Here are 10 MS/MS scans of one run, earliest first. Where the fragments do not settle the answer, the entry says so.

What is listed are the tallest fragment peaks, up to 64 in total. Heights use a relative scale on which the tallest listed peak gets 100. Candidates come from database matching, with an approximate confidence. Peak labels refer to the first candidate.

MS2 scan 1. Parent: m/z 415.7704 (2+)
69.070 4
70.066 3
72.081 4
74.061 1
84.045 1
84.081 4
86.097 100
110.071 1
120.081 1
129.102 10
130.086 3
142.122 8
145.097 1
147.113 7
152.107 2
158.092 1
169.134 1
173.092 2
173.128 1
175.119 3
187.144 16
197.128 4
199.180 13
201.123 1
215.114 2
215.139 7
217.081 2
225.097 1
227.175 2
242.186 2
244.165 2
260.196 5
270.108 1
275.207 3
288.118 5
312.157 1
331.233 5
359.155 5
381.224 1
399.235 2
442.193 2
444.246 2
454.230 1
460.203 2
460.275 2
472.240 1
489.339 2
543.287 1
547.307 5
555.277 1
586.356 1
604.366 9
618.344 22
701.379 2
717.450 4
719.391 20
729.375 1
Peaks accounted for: 147.113 = y1, 275.207 = y2, 489.339 = y4, 604.366 = y5, 717.450 = y6, 227.175 = b2, 129.102 = y1-H2O, 130.086 = y1-NH3, 586.356 = y5-H2O, 199.180 = a2, 187.144 = int. TL-CO, 197.128 = int. TL-H2O, 215.139 = int. TL, 217.081 = int. DT, 242.186 = int. LK, 74.061 = imm. T, 84.081 = imm. K-NH3, 86.097 = imm. L/I
Match: LLDTLKK - about even; alternatively ILTDKLK - less likely

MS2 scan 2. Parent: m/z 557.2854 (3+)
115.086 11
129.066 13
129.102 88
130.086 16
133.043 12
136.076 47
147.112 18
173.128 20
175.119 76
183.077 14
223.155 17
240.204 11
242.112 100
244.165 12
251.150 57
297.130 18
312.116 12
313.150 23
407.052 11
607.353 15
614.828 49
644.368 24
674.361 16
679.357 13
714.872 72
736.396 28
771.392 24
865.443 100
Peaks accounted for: 175.119 = y1, 644.368 = y6, 614.828 = y11^2+, 679.357 = y12^2+, 714.872 = y13^2+, 242.112 = b2, 313.150 = b3, 129.066 = int. GA, 136.076 = imm. Y
Match: (ac)-AQAEGAYHRPLATSR - highly likely
PTMs: acetylation on the N-terminus
Chemical formula: C71H112N24O23
Matched intensity: 46%
Protein: Vesicle transport protein USE1 (Use1, Q9CQ56)
Taxon: Mus musculus

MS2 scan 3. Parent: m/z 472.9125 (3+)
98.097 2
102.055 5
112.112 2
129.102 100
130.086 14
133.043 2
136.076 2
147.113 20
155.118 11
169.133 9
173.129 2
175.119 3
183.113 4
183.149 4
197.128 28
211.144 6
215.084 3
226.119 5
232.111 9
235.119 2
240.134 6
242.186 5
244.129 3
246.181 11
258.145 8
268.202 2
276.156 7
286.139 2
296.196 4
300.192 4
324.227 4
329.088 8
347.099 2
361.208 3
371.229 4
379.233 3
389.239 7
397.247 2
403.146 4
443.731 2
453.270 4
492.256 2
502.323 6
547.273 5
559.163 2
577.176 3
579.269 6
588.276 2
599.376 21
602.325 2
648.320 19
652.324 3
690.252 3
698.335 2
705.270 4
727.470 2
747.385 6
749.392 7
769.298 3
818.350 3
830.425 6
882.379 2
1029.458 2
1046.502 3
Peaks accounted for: no ion series assigned
Match: unknown

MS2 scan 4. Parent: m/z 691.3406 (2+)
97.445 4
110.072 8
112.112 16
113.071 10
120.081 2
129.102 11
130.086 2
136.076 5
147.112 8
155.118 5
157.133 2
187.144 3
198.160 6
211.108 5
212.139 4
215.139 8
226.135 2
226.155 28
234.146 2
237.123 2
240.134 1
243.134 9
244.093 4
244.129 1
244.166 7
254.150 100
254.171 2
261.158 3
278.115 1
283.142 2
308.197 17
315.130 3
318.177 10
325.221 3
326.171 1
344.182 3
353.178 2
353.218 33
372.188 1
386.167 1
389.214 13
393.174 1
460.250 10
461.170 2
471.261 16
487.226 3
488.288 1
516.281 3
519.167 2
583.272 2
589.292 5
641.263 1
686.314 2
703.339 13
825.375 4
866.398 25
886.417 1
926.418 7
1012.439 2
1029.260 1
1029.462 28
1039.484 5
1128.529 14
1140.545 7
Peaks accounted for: no ion series assigned
Match: no reliable match

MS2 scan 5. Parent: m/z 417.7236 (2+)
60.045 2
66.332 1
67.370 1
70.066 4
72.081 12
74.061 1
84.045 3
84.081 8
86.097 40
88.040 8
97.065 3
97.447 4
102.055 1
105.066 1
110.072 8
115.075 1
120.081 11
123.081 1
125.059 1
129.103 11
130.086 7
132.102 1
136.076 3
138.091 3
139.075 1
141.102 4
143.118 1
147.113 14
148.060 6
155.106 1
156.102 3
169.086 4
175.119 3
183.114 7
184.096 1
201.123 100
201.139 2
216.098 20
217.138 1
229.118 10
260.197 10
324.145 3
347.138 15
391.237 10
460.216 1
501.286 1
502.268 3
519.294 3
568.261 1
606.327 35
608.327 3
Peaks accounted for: 147.113 = y1, 260.197 = y2, 391.237 = y3, 519.294 = y4, 606.327 = y5, 229.118 = b2, 129.103 = y1-H2O, 130.086 = y1-NH3, 501.286 = y4-H2O, 502.268 = y4-NH3, 88.040 = a1, 201.123 = a2, 216.098 = int. SQ, 347.138 = int. SQM, 60.045 = imm. S, 84.045 = imm. Q-NH3, 84.081 = imm. K-NH3, 86.097 = imm. L/I
Match: DLSQMLK - highly likely
PTMs: none
Chemical formula: C35H63N9O12S
Matched intensity: 75%

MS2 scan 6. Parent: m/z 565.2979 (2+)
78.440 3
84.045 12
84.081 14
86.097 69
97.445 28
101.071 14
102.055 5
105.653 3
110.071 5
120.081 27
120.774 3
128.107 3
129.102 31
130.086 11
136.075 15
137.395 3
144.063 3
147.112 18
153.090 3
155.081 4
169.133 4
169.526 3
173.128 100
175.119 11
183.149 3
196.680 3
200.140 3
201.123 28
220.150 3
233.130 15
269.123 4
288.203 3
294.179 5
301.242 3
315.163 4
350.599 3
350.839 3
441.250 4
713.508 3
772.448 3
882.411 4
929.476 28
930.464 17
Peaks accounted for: 147.112 = y1, 294.179 = y2, 441.250 = y3, 929.476 = y8, 201.123 = b2, 129.102 = y1-H2O, 130.086 = y1-NH3, 173.128 = a2, 315.163 = int. SNL, 84.081 = imm. K-NH3, 86.097 = imm. L/I, 120.081 = imm. F
Match: TVSSSNLFFK - about even

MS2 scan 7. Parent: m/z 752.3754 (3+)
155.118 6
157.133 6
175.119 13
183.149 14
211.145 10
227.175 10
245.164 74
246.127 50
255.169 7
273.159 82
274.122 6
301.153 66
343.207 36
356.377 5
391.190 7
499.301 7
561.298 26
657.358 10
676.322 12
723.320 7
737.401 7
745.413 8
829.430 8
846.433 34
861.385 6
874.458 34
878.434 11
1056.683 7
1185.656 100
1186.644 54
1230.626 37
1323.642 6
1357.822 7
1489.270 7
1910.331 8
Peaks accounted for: no ion series assigned
Match: not identified

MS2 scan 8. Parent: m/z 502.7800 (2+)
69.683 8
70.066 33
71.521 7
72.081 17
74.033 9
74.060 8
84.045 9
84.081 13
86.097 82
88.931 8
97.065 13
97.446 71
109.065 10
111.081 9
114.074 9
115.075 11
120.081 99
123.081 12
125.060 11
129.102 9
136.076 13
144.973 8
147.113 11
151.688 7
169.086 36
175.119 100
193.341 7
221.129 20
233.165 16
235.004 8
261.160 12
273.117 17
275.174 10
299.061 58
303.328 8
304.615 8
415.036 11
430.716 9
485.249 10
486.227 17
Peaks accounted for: no ion series assigned
Match: not identified

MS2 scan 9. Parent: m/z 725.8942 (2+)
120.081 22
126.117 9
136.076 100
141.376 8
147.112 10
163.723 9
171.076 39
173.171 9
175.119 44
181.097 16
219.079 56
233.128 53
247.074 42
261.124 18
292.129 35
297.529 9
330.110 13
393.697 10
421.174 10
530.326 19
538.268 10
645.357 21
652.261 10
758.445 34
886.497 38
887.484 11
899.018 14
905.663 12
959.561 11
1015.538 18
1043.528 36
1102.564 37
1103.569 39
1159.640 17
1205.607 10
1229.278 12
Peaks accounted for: 147.112 = y1, 959.561 = y9, 1159.640 = y11, 292.129 = b2, 421.174 = b3, 1205.607 = b11, 136.076 = imm. Y
Match: YQEALSELATVVK - less likely; alternatively AAHRERLEAELR - less likely

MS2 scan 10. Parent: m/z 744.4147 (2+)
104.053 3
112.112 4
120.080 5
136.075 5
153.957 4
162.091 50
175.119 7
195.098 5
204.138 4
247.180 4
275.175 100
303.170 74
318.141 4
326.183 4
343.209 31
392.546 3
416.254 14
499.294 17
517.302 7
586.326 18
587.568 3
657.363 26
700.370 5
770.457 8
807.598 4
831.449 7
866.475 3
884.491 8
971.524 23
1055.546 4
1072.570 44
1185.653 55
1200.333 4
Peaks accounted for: no ion series assigned
Match: unassigned

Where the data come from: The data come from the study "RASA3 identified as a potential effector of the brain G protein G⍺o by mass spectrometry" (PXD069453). Organism of origin: Mus musculus. Sample details: material: whole brain lysate immunoprecipitate; treatment: control IgG IP; extract: gel plug in-gel tryptic digest. Digestion enzyme: trypsin. These are HCD spectra acquired on Q Exactive Plus.